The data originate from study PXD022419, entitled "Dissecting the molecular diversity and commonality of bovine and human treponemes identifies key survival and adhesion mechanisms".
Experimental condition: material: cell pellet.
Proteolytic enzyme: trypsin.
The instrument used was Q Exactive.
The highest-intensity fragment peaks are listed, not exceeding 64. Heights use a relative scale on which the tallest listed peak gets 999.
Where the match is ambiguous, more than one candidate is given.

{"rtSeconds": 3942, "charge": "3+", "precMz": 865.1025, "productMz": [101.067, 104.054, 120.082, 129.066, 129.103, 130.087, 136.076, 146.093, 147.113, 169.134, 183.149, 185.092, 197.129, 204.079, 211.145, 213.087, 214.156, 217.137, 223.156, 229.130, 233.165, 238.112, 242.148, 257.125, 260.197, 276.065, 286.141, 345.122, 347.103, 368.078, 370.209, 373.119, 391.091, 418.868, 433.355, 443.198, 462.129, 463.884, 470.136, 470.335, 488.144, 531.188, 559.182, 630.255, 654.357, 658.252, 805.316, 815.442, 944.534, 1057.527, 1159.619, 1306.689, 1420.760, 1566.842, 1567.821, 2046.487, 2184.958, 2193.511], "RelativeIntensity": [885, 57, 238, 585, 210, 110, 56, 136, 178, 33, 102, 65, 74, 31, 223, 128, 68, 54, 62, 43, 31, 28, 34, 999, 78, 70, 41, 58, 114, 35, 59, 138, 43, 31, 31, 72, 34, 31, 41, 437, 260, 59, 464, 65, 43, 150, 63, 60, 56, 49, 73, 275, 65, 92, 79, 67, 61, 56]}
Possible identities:
#1 GAQLPDC(cam)DAVFIFTDKESEPLIK: 0.90
PTMs: carbamidomethylation on C7
Formula: C116H181N27O38S
Calculated monoisotopic mass: 2592.2782 Da
Mass error: +2.9 ppm
Share of listed intensity explained: 68%
Backbone bonds with an ion: 9 of 22
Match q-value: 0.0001
Fragment annotation: 147.113 y1, 260.197 y2, 470.335 y4, 1159.619 y10, 1306.689 y11, 1566.842 y13, 129.066 b2, 257.125 b3, 370.209 b4, 129.103 y1-H2O, 130.087 y1-NH3, 229.130 a3, 183.149 LP-CO internal, 185.092 PD-CO internal, 211.145 LP internal, 213.087 PD internal, 214.156 QL-CO internal, 242.148 QL internal, 276.065 DC(cam) internal, 286.141 DAV internal, 347.103 C(cam)DA internal, 373.119 PDC(cam) internal, 391.091 DC(cam)D internal, 462.129 DC(cam)DA internal, 488.144 PDC(cam)D internal, 559.182 PDC(cam)DA internal, 658.252 PDC(cam)DAV internal, 120.082 immonium F